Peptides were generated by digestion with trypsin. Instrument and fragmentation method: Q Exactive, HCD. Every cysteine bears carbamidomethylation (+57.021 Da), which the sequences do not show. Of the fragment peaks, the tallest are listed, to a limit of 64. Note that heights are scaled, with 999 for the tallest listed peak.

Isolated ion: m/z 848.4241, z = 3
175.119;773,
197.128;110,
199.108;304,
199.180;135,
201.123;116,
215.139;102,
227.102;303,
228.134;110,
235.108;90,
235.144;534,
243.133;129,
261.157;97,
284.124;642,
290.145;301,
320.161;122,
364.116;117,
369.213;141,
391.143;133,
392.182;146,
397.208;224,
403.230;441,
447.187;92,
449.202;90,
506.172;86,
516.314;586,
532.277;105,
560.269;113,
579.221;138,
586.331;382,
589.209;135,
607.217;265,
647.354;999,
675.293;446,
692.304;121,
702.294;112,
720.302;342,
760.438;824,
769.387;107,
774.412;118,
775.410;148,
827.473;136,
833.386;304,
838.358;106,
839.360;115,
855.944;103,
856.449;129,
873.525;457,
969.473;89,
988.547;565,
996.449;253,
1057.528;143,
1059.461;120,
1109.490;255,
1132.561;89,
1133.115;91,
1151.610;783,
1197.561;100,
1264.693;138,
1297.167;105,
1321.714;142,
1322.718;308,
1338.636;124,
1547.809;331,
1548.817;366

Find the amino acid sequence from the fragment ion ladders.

Precursor record: m/z 848.4241 | charge 3+ | neutral mass 2542.250 Da.

The y series goes from the C-terminus, and its starting value is water plus a proton (19.018):
y1 175.119: +156.101 = R
y2 290.145: +115.026 = D
y3 403.230: +113.085 = L/I
y4 516.314: +113.084 = L/I
y5 647.354: +131.040 = M
y6 760.438: +113.084 = L/I
y7 873.525: +113.087 = L/I
y8 988.547: +115.022 = D
y9 1151.610: +163.063 = Y
y10 1264.693: +113.083 = L/I
y11 1321.714: +57.021 = G
y13 1547.809: +226.095 = a mass that would fit E + P
Remaining mass between the last y ion and MH+: 995.45 = a gap of unknown composition

From a start of one proton (1.007), the b ions read from the N-terminal end:
b? 364.116: +363.109 = a gap of unknown composition
b? 607.217: +243.101 = a mass that would fit D + Q, or E + N, or G + W
b? 720.302: +113.085 = L/I
b? 833.386: +113.084 = L/I
b? 996.449: +163.063 = Y

Sequence with mass gaps: (363.109 Da)(243.101 Da)LLY(226.095 Da)GLYDLLMLLDR. Any L could be I.

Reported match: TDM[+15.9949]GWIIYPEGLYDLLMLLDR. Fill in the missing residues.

363.109: TDM[+15.9949], 363.110 by calculation
243.101: GW, 243.101 by calculation
226.095: PE, 226.095 by calculation
Total: 2542.249 Da calculated, 2542.250 Da from the precursor.

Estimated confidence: 99%
Matched peaks: 647.354 [y5+] | 760.438 [y6+] | 1151.610 [y9+] | 175.119 [y1+] | 284.124 [int. PEG] | 516.314 [y4+] | 988.547 [y8+] | 873.525 [y7+] | 675.293 [int. PEGLYD] | 403.230 [y3+] | 1548.817 [y13+ isotope] | 720.302 [b6+] | 1547.809 [y13+] | 199.108 [int. PE-CO] | 833.386 [b7+] | 227.102 [int. PE] | 290.145 [y2+] | 607.217 [b5+] | 996.449 [b8+] | 397.208 [int. PEGL] | 392.182 [int. LYD] | 1321.714 [y11+] | 579.221 [a5+] | 1264.693 [y10+] | 589.209 [b5-H2O+] | 391.143 [int. M[+15.9949]GW] | 856.449 [y14++ isotope] | 692.304 [a6+] | 774.412 [y13++] | 364.116 [b3+] | 560.269 [int. PEGLY] | 702.294 [b6-H2O+] | 769.387 [b7-CH4SO+] | 855.944 [y14++] | 447.187 [int. YPEG] | 449.202 [int. GLYD] | 506.172 [int. DM[+15.9949]GW]